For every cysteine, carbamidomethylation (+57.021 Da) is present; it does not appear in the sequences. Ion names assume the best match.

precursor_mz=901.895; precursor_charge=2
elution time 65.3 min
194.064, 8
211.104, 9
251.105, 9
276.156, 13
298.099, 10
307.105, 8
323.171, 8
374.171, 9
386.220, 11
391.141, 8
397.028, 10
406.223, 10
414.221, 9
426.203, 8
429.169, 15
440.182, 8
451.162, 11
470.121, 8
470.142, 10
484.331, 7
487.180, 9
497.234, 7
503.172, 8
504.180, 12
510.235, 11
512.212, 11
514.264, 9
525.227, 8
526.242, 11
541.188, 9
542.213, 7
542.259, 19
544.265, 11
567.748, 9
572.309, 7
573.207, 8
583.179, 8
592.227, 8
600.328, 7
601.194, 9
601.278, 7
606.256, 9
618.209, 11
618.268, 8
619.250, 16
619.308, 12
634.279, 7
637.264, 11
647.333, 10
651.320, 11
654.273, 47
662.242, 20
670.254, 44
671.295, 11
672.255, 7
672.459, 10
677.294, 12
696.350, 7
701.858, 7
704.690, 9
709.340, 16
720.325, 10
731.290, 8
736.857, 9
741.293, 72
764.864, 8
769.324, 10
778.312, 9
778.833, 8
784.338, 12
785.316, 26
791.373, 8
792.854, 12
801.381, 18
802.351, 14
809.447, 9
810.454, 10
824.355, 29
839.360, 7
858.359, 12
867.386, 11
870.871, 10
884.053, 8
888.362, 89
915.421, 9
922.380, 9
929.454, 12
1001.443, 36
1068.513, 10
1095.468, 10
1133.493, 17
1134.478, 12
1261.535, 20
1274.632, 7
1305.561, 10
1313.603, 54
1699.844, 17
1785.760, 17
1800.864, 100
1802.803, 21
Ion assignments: [(276.156, "y2+"), (670.254, "y5+"), (741.293, "y6+"), (888.362, "y7+"), (1001.443, "y8+"), (1261.535, "y10+"), (542.259, "b5+"), (671.295, "b6+"), (802.351, "b7+"), (915.421, "b8+"), (606.256, "y5-CH4SO+"), (677.294, "y6-CH4SO+"), (525.227, "b5-NH3+"), (654.273, "b6-NH3+"), (784.338, "b7-H2O+"), (785.316, "b7-NH3+"), (514.264, "a5+"), (487.180, "int. NNEE"), (504.180, "int. NEEM")]
Candidate: ALNNEEMIFACM(+15.99)SEK
Probability correct: 99%
Modifications: oxidation on M12 | Backbone bonds with an ion: 7 of 14 | Protein: Protein pbn1 (pbn1, O94472) | Organism: Schizosaccharomyces pombe | Residues the ladder does not order: A1-E5, C11-S13, E14-K15

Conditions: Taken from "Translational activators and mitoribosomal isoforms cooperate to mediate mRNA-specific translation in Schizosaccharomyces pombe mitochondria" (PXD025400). The sample was obtained from Schizosaccharomyces pombe 927. The sample: material: mitochondria; extract: anti-cMyc immunoprecipitate. Proteins were cut into peptides with trypsin. Measured on timsTOF Pro.